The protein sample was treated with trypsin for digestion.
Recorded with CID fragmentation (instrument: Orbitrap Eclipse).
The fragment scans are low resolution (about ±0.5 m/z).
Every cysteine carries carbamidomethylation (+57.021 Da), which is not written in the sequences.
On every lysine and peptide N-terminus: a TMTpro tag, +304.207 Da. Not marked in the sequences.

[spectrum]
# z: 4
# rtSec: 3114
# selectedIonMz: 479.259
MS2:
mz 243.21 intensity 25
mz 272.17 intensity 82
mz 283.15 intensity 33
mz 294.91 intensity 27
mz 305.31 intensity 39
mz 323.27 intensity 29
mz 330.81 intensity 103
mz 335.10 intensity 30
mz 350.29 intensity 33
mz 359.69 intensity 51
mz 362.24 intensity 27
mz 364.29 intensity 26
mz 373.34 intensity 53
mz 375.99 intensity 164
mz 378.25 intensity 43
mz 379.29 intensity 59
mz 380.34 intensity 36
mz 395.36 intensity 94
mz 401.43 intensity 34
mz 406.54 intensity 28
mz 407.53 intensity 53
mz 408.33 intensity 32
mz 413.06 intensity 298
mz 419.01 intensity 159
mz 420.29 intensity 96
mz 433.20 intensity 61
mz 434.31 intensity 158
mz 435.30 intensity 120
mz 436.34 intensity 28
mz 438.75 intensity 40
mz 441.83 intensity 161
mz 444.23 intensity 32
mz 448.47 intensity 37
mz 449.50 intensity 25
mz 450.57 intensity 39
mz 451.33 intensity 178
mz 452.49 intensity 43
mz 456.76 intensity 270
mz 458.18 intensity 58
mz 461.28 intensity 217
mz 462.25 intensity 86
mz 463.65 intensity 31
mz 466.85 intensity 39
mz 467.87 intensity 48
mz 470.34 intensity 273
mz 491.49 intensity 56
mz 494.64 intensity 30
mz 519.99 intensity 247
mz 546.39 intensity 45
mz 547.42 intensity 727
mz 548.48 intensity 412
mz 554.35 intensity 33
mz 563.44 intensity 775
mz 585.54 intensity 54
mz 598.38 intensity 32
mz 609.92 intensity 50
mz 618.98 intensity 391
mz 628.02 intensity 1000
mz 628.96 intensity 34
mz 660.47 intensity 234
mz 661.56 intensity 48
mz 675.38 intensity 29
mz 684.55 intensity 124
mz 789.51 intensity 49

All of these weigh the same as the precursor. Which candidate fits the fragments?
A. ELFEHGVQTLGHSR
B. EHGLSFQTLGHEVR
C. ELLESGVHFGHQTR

(C)
Matched ions (b and y): 9 for A, 7 for B and 18 for C.

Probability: 98%
Assignments: 598.38 -> y5+, 441.83 -> y7++, 519.99 -> y9++, 563.44 -> y10++, 375.99 -> y10+++, 628.02 -> y11++, 419.01 -> y11+++, 684.55 -> y12++, 456.76 -> y12+++, 434.31 -> b1+, 547.42 -> b2+, 660.47 -> b3+, 789.51 -> b4+, 618.98 -> y11-H2O++, 661.56 -> b3+ iso1